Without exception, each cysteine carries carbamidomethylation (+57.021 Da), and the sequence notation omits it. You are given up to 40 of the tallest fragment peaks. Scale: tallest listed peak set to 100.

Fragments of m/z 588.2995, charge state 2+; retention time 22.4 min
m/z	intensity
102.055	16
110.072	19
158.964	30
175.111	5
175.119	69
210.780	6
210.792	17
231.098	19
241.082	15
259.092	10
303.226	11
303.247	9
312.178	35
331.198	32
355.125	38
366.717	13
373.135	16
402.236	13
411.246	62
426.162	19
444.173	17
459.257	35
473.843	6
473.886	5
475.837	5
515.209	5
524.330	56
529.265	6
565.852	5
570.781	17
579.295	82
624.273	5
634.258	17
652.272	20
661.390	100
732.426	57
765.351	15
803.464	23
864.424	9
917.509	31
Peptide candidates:
1) EENAAHIVHR (almost certain, 99%)
PTMs: none
Share of listed intensity explained: 88%
Bonds covered: 8 of 9
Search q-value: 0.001
From protein: Large ribosomal subunit protein uL4 (rplD, P73319)
Location: 26-35
Organism: Synechocystis sp.
Observed mass: 1174.584 Da
Peak annotations: 661.390 [y5]; 579.295 [precursor-H2O 2+]; 175.119 [y1]; 411.246 [y3]; 732.426 [y6]; 524.330 [y4]; 355.125 [b3-H2O]; 312.178 [y2]; 459.257 [y8 2+]; 331.198 [y5 2+]; 917.509 [y8]; 803.464 [y7]; 652.272 [b6]; 110.072 [Imm-H]; 426.162 [b4-H2O]; 231.098 [a2]; 444.173 [b4]; 634.258 [b6-H2O]; 102.055 [a1]; 373.135 [b3]; 241.082 [b2-H2O]; 765.351 [b7]; 402.236 [y7 2+]; 366.717 [y6 2+]; 259.092 [b2]; 864.424 [b8]; 624.273 [a6]; 515.209 [b5]

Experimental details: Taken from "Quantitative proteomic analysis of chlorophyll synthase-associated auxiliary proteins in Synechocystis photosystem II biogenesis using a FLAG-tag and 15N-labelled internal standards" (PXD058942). Sample from Synechocystis sp. PCC 6803. Sample conditions: strain: FLAG-ChlG/ΔchlG/ΔhliC; genotype: FLAG-tagged ChlG, chlG deletion, hliC knockout; material: thylakoid membranes; treatment: high light (300 µmol photons m-2 s-1); time: 2 h high light; medium: BG11; extract: anti-FLAG pulldown of FLAG-ChlG complexes. Proteins were subjected to digestion with trypsin. The instrument was Q Exactive HF.